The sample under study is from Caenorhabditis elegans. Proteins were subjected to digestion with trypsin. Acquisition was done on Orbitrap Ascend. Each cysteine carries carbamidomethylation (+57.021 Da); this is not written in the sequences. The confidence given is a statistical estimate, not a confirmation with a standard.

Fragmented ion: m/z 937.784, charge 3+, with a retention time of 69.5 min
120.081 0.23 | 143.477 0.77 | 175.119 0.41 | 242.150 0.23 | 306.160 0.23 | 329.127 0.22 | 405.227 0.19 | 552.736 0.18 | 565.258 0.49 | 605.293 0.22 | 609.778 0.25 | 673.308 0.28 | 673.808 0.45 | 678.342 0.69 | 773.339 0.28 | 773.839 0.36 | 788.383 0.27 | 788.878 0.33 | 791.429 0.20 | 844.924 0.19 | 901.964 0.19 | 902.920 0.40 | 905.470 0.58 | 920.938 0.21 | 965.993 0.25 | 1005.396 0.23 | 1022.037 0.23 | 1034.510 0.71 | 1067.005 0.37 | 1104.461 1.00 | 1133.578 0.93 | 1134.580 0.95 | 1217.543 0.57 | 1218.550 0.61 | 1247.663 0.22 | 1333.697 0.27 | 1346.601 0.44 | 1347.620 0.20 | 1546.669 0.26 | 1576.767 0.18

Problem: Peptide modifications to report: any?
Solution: Yes (dimethylation on the N-terminus).

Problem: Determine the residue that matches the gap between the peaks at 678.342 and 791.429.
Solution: The two peaks differ by 113.087; this matches leucine or isoleucine (L/I), residue mass 113.084.

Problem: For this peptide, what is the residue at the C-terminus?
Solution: Arginine, R.

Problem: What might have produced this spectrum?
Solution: (me2)-ADYEDHTFVLQMSIVENIICVMR
ID confidence: fairly confident, 90%

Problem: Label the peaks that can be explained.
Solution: 1134.580 (y(9) M+1), 1133.578 (y(9)), 1034.510 (y(8)), 678.342 (y(5)), 905.470 (y(7)), 565.258 (y(4)), 175.119 (y(1)), 788.878 (y(13)-NH3^2 M+1), 1333.697 (y(11)), 788.383 (y(13)-NH3^2), 120.081 (F immonium), 306.160 (y(2)), 1347.620 (b(11)), 791.429 (y(6)), 844.924 (y(14)-NH3^2), 405.227 (y(3))

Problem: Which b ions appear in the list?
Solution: b11.

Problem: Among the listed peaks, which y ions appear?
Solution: y1, y2, y3, y4, y5, y6, y7, y8, y9 and y11.